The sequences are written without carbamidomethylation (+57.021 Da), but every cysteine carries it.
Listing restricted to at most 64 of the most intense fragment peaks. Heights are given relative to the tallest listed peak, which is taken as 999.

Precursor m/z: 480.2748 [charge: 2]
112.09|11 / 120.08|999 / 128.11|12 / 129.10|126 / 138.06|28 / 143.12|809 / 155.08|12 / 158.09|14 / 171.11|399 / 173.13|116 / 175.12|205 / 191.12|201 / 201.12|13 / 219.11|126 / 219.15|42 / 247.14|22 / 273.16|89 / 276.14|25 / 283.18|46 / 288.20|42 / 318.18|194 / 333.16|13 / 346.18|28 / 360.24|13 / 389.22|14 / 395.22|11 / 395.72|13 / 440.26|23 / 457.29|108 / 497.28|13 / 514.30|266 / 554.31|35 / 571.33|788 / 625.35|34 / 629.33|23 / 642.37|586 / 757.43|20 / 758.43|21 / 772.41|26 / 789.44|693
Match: AVFAGGPGKR (almost certain)
Modified residues: none
Calculated monoisotopic mass: 958.5348 Da
Backbone bonds with an ion: 6 of 9
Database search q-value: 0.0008
Neutral mass: 958.535 Da
Order taken from the database: A1-V2, G8-K9
Explained peaks: 112.09 is imm(R-NH3), 120.08 is imm(F), 143.12 is a2, 155.08 is int(GP), 158.09 is y1-NH3, 171.11 is b2, 175.12 is y1, 191.12 is int(FA-CO), 219.11 is int(FA), 219.15 is int(VF-CO), 247.14 is int(VF), 276.14 is int(FAG), 283.18 is int(PGK), 318.18 is b3, 333.16 is int(FAGG), 360.24 is y3, 389.22 is b4, 395.22 is y8++, 440.26 is y4-NH3, 457.29 is y4, 497.28 is y5-NH3, 554.31 is y6-NH3, 571.33 is y6, 625.35 is y7-NH3, 642.37 is y7, 772.41 is y8-NH3, 789.44 is y8

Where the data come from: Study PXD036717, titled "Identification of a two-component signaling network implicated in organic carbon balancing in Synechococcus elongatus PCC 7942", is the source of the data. Source organism: Synechococcus elongatus PCC 7942 = FACHB-805. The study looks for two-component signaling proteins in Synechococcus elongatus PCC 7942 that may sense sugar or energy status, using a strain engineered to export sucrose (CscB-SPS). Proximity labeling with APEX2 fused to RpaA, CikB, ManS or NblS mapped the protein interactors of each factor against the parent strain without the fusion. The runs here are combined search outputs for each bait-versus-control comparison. Sample conditions: strain: PCC 7942; material: cells; genotype: sucrose export strain (CscB-SPS); extract: streptavidin-enriched biotinylated proteins; comparison: ManS-APEX2 bait versus parent strain without fusion. Enzyme used for proteolysis: trypsin. Note that the instrument was Q Exactive. These are deconvoluted peaks, so an ion of higher charge, the precursor included, can appear at its 1+ m/z.